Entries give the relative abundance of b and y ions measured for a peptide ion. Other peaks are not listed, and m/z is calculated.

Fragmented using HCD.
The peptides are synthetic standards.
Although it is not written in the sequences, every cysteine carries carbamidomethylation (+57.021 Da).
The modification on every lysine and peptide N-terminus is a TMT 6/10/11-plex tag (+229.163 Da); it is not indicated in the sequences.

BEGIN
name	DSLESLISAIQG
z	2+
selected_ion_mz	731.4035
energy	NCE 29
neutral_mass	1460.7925
M/Z|Int.|label
204.098|0.87|y2
317.182|0.15|y3
674.356|0.23|b4
761.388|0.50|b5
874.472|1.00|b6
987.556|0.73|b7
1074.588|0.38|b8
1145.625|0.73|b9
1258.709|0.56|b10
END

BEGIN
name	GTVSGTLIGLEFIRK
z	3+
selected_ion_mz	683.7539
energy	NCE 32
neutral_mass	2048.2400
M/Z|Int.|label
266.692|0.05|y2^2+
287.192|0.16|b1
323.234|0.07|y3^2+
376.276|0.56|y1
388.239|0.33|b2
396.768|1.00|y4^2+
461.290|0.05|y5^2+
487.308|0.28|b3
517.832|0.05|y6^2+
532.377|0.07|y2
546.342|0.23|y7^2+
574.340|0.14|b4
602.884|0.19|y8^2+
631.361|0.12|b5
659.426|0.12|y9^2+
709.950|0.09|y10^2+
732.409|0.47|b6
738.461|0.33|y11^2+
781.977|0.67|y12^2+
792.529|0.07|y4
831.511|0.35|y13^2+
837.493|0.37|b14^2+
845.493|0.65|b7
882.035|0.28|y14^2+
921.572|0.12|y5
958.577|0.28|b8
1015.599|0.30|b9
1034.656|0.05|y6
1091.677|0.26|y7
1128.683|0.07|b10
1204.761|0.09|y8
1257.725|0.21|b11
END

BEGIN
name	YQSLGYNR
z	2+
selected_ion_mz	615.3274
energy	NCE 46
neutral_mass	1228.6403
M/Z|Int.|label
175.119|1.00|y1
289.162|0.15|y2
393.234|0.56|b1
452.225|0.07|y3
509.247|0.16|y4
521.292|0.77|b2
608.324|0.91|b3
622.331|0.12|y5
709.363|0.13|y6
721.408|0.26|b4
778.430|0.50|b5
837.421|0.11|y7
941.493|0.02|b6
END

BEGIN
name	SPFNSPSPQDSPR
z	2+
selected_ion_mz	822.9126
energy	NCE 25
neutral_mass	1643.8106
M/Z|Int.|label
317.202|0.67|b1
359.204|1.00|y3
664.815|0.17|y12^2+
762.398|0.17|b5
883.427|0.17|y8
1286.621|0.50|b10
1328.623|0.33|y12
END

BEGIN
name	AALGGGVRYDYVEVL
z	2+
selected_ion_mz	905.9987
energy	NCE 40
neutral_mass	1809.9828
M/Z|Int.|label
132.102|0.07|y1
231.170|0.13|y2
301.207|0.80|b1
372.244|0.73|b2
456.285|0.14|b8^2+
485.328|0.31|b3
542.350|0.19|b4
578.306|0.03|y9^2+
595.330|1.00|b10^2+
599.371|0.20|b5
656.393|0.58|b6
676.862|0.20|b11^2+
726.396|0.19|b12^2+
755.461|0.25|b7
790.917|0.23|b13^2+
1189.653|0.12|b10
1326.669|0.14|y12
1439.753|0.07|y13
1510.790|0.07|y14
END

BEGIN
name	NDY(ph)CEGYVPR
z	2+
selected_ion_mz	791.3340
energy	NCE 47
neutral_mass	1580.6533
M/Z|Int.|label
175.119|0.79|y1
272.172|1.00|y2
344.213|0.32|b1
371.240|0.15|y3
459.240|0.96|b2
534.303|0.09|y4
591.325|0.42|y5
702.270|0.27|b3
720.367|0.06|y6
862.300|0.12|b4
880.398|0.05|y7
991.343|0.15|b5
1048.365|0.26|b6
1123.428|0.03|y8
END

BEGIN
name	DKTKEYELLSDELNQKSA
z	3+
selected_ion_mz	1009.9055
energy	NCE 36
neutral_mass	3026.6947
M/Z|Int.|label
345.197|0.18|b1
534.345|0.31|y3
580.884|0.14|b4^2+
645.405|0.43|b5^2+
662.403|0.23|y4
702.455|0.07|b2
726.937|0.19|b6^2+
776.446|0.33|y5
791.458|1.00|b7^2+
803.503|0.05|b3
848.000|0.52|b8^2+
889.530|0.25|y6
904.542|0.35|b9^2+
948.058|0.11|b10^2+
1005.572|0.63|b11^2+
1018.573|0.34|y7
1070.093|0.22|b12^2+
1126.635|0.08|b13^2+
1133.600|0.13|y8
1183.656|0.09|b14^2+
1220.632|0.33|y9
1247.686|0.06|b15^2+
1289.803|0.04|b5
1333.716|0.16|y10
1342.260|0.04|y17^2+
1446.800|0.06|y11
1575.843|0.04|y12
END

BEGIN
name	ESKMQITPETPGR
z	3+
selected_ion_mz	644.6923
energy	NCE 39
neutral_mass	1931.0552
M/Z|Int.|label
175.119|0.36|y1
232.140|0.04|y2
328.672|0.04|y6^2+
329.193|0.30|y3
359.213|0.21|b1
402.255|0.19|b3^2+
430.241|0.49|y4
446.245|0.06|b2
467.775|0.23|b4^2+
531.805|1.00|b5^2+
559.283|0.04|y5
588.347|0.37|b6^2+
638.870|0.52|b7^2+
656.336|0.53|y6
687.397|0.02|b8^2+
743.916|0.03|y11^2+
751.918|0.23|b9^2+
757.384|0.20|y7
787.432|0.10|y12^2+
802.442|0.05|b10^2+
870.468|0.14|y8
879.479|0.11|b12^2+
934.543|0.02|b4
998.527|0.06|y9
1062.602|0.04|b5
1129.567|0.05|y10
1175.686|0.02|b6
1276.734|0.02|b7
END

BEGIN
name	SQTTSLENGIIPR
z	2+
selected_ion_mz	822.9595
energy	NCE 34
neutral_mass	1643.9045
M/Z|Int.|label
175.119|0.25|y1
272.172|1.00|y2
317.202|0.75|b1
445.261|0.50|b2
546.308|0.25|b3
647.356|0.25|b4
669.404|0.75|y6
734.388|0.25|b5
847.472|0.25|b6
976.515|0.50|b7
1099.611|0.25|y10
1147.579|0.50|b9
1200.658|0.25|y11
1260.663|0.25|b10
END

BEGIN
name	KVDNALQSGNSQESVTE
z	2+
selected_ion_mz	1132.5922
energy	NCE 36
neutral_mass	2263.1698
M/Z|Int.|label
148.060|0.12|y1
249.108|0.72|y2
348.177|0.04|y3
435.209|0.02|y4
564.251|0.02|y5
587.428|0.68|b1
657.893|0.41|b8^2+
686.403|0.27|b9^2+
686.497|0.19|b2
692.310|0.02|y6
743.425|0.79|b10^2+
786.941|0.66|b11^2+
801.523|1.00|b3
850.970|0.46|b12^2+
915.492|0.60|b13^2+
959.008|0.38|b14^2+
986.604|0.48|b5
1008.542|0.04|b15^2+
1059.066|0.01|b16^2+
1099.688|0.48|b6
1227.746|0.34|b7
1314.778|0.06|b8
1371.800|0.04|b9
1485.843|0.04|b10
END

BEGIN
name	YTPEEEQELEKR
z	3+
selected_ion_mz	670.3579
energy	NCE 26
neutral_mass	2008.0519
M/Z|Int.|label
175.119|0.25|y1
266.692|1.00|y2^2+
331.213|0.03|y3^2+
387.755|0.57|y4^2+
393.234|0.24|b1
452.277|0.04|y5^2+
494.281|0.26|b2
516.306|0.74|y6^2+
580.827|0.54|y7^2+
645.349|0.48|y8^2+
709.870|0.02|y9^2+
720.377|0.29|b4
758.396|0.52|y10^2+
774.503|0.03|y4
808.920|0.39|y11^2+
849.419|0.27|b5
903.546|0.02|y5
917.977|0.34|b11^2+
978.462|0.26|b6
1106.520|0.03|b7
1235.563|0.13|b8
1477.690|0.15|b10
END

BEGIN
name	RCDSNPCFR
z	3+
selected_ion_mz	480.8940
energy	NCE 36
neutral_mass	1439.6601
M/Z|Int.|label
175.119|0.34|y1
290.139|0.27|y4^2+
322.187|0.14|y2
331.168|1.00|b3^2+
431.706|0.55|b5^2+
480.232|0.15|b6^2+
482.218|0.17|y3
560.247|0.05|b7^2+
579.271|0.72|y4
693.314|0.04|y5
780.346|0.32|y6
862.404|0.05|b5
END

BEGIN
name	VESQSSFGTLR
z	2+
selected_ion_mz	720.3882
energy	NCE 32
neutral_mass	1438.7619
M/Z|Int.|label
175.119|1.00|y1
288.203|0.11|y2
329.239|0.76|b1
389.251|0.05|y3
446.272|0.11|y4
458.281|0.68|b2
545.313|0.19|b3
593.341|0.11|y5
673.372|0.32|b4
680.373|0.13|y6
760.404|0.27|b5
767.405|0.22|y7
847.436|0.40|b6
895.463|0.15|y8
982.495|0.59|y9
994.504|0.22|b7
1051.526|0.23|b8
1111.538|0.77|y10
1152.573|0.29|b9
1265.657|0.22|b10
END